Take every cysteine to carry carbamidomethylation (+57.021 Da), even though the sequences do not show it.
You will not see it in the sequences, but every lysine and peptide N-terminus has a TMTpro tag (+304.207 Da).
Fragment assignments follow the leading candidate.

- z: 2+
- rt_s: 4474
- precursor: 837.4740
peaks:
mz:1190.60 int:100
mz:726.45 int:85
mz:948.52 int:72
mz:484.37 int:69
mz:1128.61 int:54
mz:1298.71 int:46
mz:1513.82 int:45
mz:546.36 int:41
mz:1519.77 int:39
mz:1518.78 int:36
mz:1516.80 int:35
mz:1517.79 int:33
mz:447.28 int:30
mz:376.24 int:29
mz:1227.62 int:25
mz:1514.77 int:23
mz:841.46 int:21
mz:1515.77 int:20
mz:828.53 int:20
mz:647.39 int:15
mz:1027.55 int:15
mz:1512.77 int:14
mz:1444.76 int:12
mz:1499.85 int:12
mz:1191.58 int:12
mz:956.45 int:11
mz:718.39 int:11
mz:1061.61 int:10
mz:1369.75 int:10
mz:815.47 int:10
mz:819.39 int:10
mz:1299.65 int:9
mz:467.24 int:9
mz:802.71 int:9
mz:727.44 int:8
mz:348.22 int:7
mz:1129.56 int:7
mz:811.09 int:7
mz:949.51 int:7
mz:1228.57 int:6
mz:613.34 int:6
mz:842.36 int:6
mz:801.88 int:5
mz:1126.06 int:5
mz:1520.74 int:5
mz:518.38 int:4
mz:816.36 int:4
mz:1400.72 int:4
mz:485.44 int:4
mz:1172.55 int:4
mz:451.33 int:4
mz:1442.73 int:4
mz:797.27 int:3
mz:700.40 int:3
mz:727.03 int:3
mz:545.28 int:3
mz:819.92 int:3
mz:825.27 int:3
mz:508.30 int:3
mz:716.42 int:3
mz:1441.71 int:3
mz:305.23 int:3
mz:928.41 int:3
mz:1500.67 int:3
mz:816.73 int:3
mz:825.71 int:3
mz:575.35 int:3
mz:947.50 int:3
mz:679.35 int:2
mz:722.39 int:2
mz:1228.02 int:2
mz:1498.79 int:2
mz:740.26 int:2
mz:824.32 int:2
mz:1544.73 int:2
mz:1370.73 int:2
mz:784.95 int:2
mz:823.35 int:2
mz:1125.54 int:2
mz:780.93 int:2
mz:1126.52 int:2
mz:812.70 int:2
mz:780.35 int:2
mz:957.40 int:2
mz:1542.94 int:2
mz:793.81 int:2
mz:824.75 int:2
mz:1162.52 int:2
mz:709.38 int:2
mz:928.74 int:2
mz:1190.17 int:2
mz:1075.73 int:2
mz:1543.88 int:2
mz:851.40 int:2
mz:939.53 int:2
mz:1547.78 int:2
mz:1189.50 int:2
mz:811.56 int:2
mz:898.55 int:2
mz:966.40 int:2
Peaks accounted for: y4 484.37; y5 +E 613.34; y6 +L 726.45; y7 +D 841.46; y8 +D 956.45; y9 +A 1027.55; y10 +T 1128.61; y11 +V 1227.62; y12 +A 1298.71; b1 +A 376.24; b2 +A 447.28; b3 +V 546.36; b4 +T 647.39; b5 +A 718.39; b7 +DD 948.52; b8 +L 1061.61; b9 +E 1190.60; b11 +PL 1400.72; b12 +V 1499.85; y4-NH3 467.24; b5-H2O 700.40; b6-H2O 815.47; b9-H2O 1172.55; a1 348.22; a3 518.38; p-H2O^2 828.53; y4 isotope 485.44; b6-H2O isotope 816.36; y7 isotope 842.36; b7 isotope 949.51; y8 isotope 957.40; y10 isotope 1129.56; b9 isotope 1191.58; y12 isotope 1299.65; b12 isotope 1500.67
Peptide: AAVTADDLEPLVR - high, 99%
Modifications: only the fixed ones | Monoisotopic mass: 1672.9320 Da | Error: +0.8 ppm | Cleavages seen: 11 of 12 | Species: Streptomyces formicae | Measured neutral mass: 1672.933 Da | Order not shown by the fragments: P10-L11

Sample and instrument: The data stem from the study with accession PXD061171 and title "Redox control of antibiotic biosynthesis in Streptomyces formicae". The material is from Streptomyces formicae. Recorded for this sample: material: whole-cell biomass; medium: SFM agar; time: 5 days growth. Protein cleavage by trypsin. Acquired on Orbitrap Eclipse with CID. The fragment scans are low resolution (about ±0.5 m/z).